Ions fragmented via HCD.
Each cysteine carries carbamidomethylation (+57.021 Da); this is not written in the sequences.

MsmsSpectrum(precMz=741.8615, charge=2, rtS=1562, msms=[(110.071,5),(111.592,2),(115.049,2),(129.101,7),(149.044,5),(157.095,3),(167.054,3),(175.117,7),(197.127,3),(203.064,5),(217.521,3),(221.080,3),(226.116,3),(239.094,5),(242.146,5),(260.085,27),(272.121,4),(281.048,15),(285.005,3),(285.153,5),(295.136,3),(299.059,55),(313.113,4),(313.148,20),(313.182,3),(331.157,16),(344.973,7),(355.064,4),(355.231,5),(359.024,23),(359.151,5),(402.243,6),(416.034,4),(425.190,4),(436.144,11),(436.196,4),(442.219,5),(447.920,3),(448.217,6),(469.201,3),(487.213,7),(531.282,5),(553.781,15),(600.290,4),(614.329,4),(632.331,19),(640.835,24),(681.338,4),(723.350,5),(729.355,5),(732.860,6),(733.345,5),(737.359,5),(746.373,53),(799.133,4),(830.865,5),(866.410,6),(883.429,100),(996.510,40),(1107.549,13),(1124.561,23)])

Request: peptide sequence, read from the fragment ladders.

A neutral mass of 1481.708 Da follows from the precursor at m/z 741.8615 with charge 2+.

y-ion ladder, read starting at the C-terminus, from H2O plus a proton (19.018):
y1 175.117: +156.099 = R
y3 402.243: +227.126 = a gap that fits A + R, or L/I + N, or Q + V (order open)
y4 531.282: +129.039 = E
y5 632.331: +101.049 = T
y6 746.373: +114.042 = N
y7 883.429: +137.056 = H
y8 996.510: +113.081 = L/I
y9 1124.561: +128.051 = Q
Remainder from the last y ion to MH+: 358.15 = a gap, not read here

b ladder, read from the N-terminal end, beginning with a proton (1.007):
b2 203.064: +202.057 = a gap that fits D + S (order open)
b3 260.085: +57.021 = G
b4 359.151: +99.066 = V
b5 487.213: +128.062 = Q
b6 600.290: +113.077 = L/I
b7 737.359: +137.069 = H

Combined: <gap 202.057>GVQLHNTE<gap 227.126>R. These steps give only the mass of each gap. I and L are not distinguished.

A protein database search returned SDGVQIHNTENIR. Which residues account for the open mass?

SD weighs 202.059, for the gap of 202.057.
NI weighs 227.127, for the gap of 227.126.
Total: 1481.722 Da calculated, 1481.708 Da from the precursor.

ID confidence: secure, 99%
Identified fragments: 110.071 -> Imm-H | 129.101 -> internal GV-28 | 157.095 -> internal GV | 175.117 -> y1 | 203.064 -> b2 | 242.146 -> internal QI | 260.085 -> b3 | 272.121 -> internal DGV | 285.153 -> internal GVQ | 331.157 -> a4 | 359.151 -> b4 | 402.243 -> y3 | 442.219 -> y7^2 | 469.201 -> b5-18 | 487.213 -> b5 | 531.282 -> y4 | 553.781 -> y9-18^2 | 600.290 -> b6 | 632.331 -> y5 | 640.835 -> y11^2 | 729.355 -> y6-17 | 732.860 -> precursor-18^2 | 733.345 -> precursor-17^2 | 737.359 -> b7 | 746.373 -> y6 | 866.410 -> y7-17 | 883.429 -> y7 | 996.510 -> y8 | 1107.549 -> y9-17 | 1124.561 -> y9